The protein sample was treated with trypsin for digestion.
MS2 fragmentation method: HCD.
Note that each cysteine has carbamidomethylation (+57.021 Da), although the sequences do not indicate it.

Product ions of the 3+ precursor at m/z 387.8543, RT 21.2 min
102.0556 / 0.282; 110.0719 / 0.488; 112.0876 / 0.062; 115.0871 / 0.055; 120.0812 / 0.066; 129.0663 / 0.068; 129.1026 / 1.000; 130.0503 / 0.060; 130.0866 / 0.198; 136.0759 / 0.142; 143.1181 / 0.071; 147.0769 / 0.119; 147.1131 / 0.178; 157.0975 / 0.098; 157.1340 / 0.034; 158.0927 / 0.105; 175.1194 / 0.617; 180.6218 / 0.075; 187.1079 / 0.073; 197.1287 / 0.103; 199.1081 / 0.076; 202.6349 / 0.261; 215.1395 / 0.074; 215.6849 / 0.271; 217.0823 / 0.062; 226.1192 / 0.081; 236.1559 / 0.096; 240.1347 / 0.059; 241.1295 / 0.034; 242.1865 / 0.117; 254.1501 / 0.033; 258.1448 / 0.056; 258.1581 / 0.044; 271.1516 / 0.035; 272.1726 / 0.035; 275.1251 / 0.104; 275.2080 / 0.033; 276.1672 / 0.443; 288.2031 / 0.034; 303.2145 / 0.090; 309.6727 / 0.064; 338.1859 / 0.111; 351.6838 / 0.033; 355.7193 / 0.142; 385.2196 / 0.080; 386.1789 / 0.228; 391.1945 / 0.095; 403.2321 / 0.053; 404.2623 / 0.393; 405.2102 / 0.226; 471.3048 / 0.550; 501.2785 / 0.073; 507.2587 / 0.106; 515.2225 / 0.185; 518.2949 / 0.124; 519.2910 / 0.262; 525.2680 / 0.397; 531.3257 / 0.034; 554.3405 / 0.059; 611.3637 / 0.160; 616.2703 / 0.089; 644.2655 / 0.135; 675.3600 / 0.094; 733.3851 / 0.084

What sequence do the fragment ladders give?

In neutral form, the 3+ precursor at m/z 387.8543 has a mass of 1160.541 Da.

For the y series, read from the C-terminus and start from water plus a proton (19.018):
y1 175.1194: +156.1016 = R
y2 276.1672: +101.0478 = T
y3 405.2102: +129.0430 = E
y4 518.2949: +113.0847 = L/I
From the final y ion to the full peptide (MH+): 643.25 = a gap, not read here

b-ion ladder, read starting at the N-terminus, from a single proton (1.007):
b2 271.1516: +270.1443 = a gap that fits N + R (order open)
b3 386.1789: +115.0273 = D
b4 515.2225: +129.0436 = E
b5 644.2655: +129.0430 = E

Result: <gap 270.1443>DEELETR, incomplete where a mass is shown. L is written for L/I.

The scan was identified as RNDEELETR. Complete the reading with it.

270.1443: RN, 270.144 by calculation
The peptide's calculated mass is 1160.542 Da.

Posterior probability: 99%
Ions assigned:
102.0556 Imm-E
112.0876 Imm-R-17
158.0927 y1-17
175.1194 y1
258.1581 y2-18
271.1516 b2
276.1672 y2
386.1789 b3
405.2102 y3
515.2225 b4
518.2949 y4
616.2703 a5
644.2655 b5